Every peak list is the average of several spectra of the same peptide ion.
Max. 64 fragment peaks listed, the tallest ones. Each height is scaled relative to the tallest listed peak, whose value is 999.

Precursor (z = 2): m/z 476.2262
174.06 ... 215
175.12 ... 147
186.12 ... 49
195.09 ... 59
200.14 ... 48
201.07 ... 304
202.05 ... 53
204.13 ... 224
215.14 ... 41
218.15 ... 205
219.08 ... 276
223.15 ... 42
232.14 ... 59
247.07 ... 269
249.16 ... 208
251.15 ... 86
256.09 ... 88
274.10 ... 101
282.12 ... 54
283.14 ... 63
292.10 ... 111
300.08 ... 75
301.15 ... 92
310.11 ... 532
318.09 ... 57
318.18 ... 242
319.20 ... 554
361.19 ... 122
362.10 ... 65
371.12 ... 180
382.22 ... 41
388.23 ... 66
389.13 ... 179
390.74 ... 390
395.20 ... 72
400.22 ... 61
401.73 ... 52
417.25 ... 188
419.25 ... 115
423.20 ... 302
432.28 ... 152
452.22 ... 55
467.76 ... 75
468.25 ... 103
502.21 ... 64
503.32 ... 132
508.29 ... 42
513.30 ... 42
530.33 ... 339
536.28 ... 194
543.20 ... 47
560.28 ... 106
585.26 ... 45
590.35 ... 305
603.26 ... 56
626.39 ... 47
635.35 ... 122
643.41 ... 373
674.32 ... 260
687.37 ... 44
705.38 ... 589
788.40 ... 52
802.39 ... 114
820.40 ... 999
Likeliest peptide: MDDSAITAK (99%)
Calculated monoisotopic mass: 950.4379 Da; Bond coverage: 7 of 8; From protein: Osmotically-inducible protein Y (osmY, P0AFH8); Position in protein: 54-62
Peak assignments:
200.14	y2-H2O
218.15	y2
219.08	a2
247.07	b2
256.09	internal DSA-H2O
274.10	internal DSA
300.08	internal DDS-H2O
318.09	internal DDS
319.20	y3
362.10	b3
389.13	internal DDSA
432.28	y4
503.32	y5
590.35	y6
687.37	y7-H2O
705.38	y7
802.39	y8-H2O
820.40	y8

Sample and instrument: The sample comes from Escherichia coli. MS/MS fragmentation: HCD.